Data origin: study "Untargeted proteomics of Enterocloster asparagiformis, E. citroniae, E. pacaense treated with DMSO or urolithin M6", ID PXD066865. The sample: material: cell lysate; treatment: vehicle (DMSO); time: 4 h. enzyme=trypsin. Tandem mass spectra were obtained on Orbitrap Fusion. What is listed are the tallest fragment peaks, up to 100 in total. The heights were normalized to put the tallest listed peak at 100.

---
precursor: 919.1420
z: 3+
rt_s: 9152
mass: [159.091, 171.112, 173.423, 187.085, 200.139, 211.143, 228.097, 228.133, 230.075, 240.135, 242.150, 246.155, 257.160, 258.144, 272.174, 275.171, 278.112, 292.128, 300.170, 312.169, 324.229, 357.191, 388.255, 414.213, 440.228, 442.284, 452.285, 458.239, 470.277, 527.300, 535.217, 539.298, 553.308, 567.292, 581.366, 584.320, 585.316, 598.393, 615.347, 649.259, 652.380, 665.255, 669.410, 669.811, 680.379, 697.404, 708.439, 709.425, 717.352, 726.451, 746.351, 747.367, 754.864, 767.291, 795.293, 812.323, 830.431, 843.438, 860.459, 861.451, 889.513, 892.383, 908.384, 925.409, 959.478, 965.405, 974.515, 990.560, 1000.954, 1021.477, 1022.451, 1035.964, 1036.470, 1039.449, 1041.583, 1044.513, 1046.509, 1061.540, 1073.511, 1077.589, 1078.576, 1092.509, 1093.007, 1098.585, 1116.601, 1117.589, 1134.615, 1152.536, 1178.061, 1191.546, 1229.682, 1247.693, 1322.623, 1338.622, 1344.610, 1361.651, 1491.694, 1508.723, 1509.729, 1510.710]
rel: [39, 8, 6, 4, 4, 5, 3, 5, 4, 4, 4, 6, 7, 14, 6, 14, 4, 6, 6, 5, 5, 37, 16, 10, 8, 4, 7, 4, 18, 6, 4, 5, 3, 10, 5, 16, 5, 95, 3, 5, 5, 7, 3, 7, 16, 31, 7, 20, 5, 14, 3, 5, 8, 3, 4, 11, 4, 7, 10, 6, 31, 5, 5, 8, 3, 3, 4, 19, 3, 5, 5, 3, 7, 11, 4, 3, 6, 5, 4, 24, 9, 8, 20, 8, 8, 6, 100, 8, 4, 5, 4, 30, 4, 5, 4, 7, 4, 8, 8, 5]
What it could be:
1) AVWLNIYNSADNFLGSTYQPLLQK (prob. 99%)
Modifications: none
Theoretical neutral mass: 2754.4017 Da
Source protein: Sugar-binding protein (WMQ36_28055, A0ABV1DFM2)
Observed mass: 2754.404 Da
Annotated peaks: immonium W (159.091), b2 (171.112), internal-LN-CO (200.139), internal-PL (211.143), internal-LN (228.133), internal-DN (230.075), internal-LQ (242.150), y2-H2O (257.160), y2-NH3 (258.144), internal-WL-CO (272.174), y2 (275.171), internal-YN (278.112), internal-YQ (292.128), internal-WL (300.170), internal-PLL (324.229), b3 (357.191), y3 (388.255), internal-WLN (414.213), a4 (442.284), internal-QPLL (452.285), b4 (470.277), internal-WLNI (527.300), y9++ (539.298), b5-NH3 (567.292), y5-NH3 (581.366), b5 (584.320), y5 (598.393), y11-H2O++ (615.347), a6 (669.410), b6-NH3 (680.379), b6 (697.404), y6-NH3 (709.425), y6 (726.451), b7-NH3 (843.438), b7 (860.459), y7 (889.513), b8 (974.515), y8 (990.560), b9-NH3 (1044.513), b9 (1061.540), y9 (1077.589), y10-H2O (1116.601), y10-NH3 (1117.589), y10 (1134.615), y11-H2O (1229.682), y11 (1247.693), b12-NH3 (1344.610), b12 (1361.651), b13-NH3 (1491.694), b13 (1508.723), b13 M+1 (1509.729)